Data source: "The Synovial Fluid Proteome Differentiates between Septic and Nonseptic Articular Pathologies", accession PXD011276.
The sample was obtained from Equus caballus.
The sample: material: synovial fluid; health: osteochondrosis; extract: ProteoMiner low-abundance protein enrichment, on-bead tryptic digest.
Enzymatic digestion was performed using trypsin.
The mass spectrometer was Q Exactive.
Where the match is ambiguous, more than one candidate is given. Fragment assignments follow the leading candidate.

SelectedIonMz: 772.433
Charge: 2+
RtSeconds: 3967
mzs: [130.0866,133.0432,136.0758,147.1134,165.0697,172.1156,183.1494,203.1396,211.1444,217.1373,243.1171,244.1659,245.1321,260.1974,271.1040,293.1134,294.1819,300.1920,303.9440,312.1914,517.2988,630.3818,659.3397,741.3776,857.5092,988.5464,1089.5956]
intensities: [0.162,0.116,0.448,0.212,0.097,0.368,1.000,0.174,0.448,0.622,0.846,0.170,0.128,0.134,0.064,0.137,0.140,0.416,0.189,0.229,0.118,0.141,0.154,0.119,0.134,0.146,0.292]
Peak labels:
* 130.0866 = y1-NH3+
* 147.1134 = y1+
* 217.1373 = a2+
* 245.1321 = b2+
* 260.1974 = y2+
* 294.1819 = int. PLT-H2O
* 312.1914 = int. PLT
* 517.2988 = y4+
* 630.3818 = y5+
* 857.5092 = y7+
* 988.5464 = y8+
* 1089.5956 = y9+
Top candidate: MLPLTMNLLQELK
Probability: 99%
Molecular formula: C69H122N16O19S2; Theoretical neutral mass: 1542.8514 Da; Intensity explained: 34%; Bond coverage: 8 of 12; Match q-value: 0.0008; From protein: HtrA serine peptidase 4 (HTRA4, F6QQ32); Taxon: Equus caballus